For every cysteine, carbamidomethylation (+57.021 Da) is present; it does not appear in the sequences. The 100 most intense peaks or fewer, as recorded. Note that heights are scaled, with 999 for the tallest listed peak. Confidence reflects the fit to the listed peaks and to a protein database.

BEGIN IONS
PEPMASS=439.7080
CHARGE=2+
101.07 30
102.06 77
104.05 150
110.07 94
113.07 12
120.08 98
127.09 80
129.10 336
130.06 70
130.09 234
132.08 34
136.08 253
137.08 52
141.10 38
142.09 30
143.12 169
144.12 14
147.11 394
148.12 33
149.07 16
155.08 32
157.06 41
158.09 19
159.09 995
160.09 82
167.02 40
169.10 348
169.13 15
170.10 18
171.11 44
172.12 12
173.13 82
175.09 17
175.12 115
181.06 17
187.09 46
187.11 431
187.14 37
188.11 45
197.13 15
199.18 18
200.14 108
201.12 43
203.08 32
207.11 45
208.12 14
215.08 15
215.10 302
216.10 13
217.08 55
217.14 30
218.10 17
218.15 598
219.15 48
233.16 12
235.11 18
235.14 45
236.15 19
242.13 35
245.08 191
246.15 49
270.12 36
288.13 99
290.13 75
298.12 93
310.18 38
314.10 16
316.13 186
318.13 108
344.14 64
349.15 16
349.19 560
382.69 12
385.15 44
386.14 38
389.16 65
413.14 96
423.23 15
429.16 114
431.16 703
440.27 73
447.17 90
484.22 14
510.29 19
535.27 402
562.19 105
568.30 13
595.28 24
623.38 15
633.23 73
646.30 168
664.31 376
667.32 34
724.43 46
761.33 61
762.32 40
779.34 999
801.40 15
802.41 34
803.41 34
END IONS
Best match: VDEWMAK [near certain]
Calculated mass: 877.4004 Da; Matched intensity: 75%; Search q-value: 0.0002; Protein match: ERI1 exoribonuclease 3 (ERI3, O43414)
Fragment assignments: Imm-E = 102.06, Imm-M = 104.05, y(1)-H2O = 129.10, y(1)-NH3 = 130.09, y(1) = 147.11, y(1) M+1 = 148.12, Imm-W = 159.09, Imm-W M+1 = 160.09, internal MA-CO = 175.09, a(2) = 187.11, a(2) M+1 = 188.11, y(2)-H2O = 200.14, y(2)-NH3 = 201.12, internal MA = 203.08, b(2) = 215.10, b(2) M+1 = 216.10, internal DE-CO = 217.08, y(2) = 218.15, y(2) M+1 = 219.15, internal DE = 245.08, internal EW-CO = 288.13, internal WM-CO = 290.13, internal EW-H2O = 298.12, internal EW = 316.13, internal WM = 318.13, b(3) = 344.14, y(3) = 349.19, internal WMA = 389.16, internal DEW-H2O = 413.14, internal EWM-H2O = 429.16, internal DEW = 431.16, internal EWM = 447.17, y(4) = 535.27, internal DEWM = 562.19, y(5)-H2O = 646.30, y(5) = 664.31, y(6)-H2O = 761.33, y(6)-NH3 = 762.32, y(6) = 779.34

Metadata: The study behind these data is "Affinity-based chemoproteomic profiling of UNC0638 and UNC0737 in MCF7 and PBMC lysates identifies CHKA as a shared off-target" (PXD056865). Source species: Homo sapiens. The sample: strain: peripheral blood mononuclear cells; material: whole cell lysate; extract: affinity pull-down on immobilised UNC0965 (biotinylated UNC0638). Proteins were subjected to digestion with trypsin. Source instrument: Q Exactive. Note that fragments of known charge are reported as if singly charged.